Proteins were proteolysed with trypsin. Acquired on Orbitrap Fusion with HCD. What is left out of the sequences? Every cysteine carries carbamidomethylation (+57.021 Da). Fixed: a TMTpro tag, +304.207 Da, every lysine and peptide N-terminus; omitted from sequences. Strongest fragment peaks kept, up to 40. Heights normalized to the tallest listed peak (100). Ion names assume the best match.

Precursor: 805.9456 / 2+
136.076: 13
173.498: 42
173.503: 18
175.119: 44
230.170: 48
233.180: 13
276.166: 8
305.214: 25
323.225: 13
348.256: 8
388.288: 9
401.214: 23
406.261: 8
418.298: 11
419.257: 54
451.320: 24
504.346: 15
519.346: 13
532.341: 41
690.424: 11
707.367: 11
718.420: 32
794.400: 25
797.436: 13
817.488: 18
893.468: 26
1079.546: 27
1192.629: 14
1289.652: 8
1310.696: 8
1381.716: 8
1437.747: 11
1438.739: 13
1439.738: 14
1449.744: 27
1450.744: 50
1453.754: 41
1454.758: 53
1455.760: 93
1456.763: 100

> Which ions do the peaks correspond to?
175.119  y1
276.166  y2
305.214  whole tag
419.257  b1
504.346  a2
532.341  b2
690.424  a3
707.367  y7
718.420  b3
794.400  y8
797.436  p-NH3^2
817.488  b4
893.468  y9
1079.546  y10
1192.629  y11

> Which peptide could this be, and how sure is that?
NLWVSGLSSSTR
Chance of being right: 99%

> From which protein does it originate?
Scaffold attachment factor B2 (Safb2, A0A8I6AJV7), residues 453 to 464.

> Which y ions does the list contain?
y1, y2, y7, y8, y9, y10 and y11.

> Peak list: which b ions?
b1, b2, b3 and b4.

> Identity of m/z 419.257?
m/z: 419.257 | Ion: b1 | Description: the first residue (N), charge 1+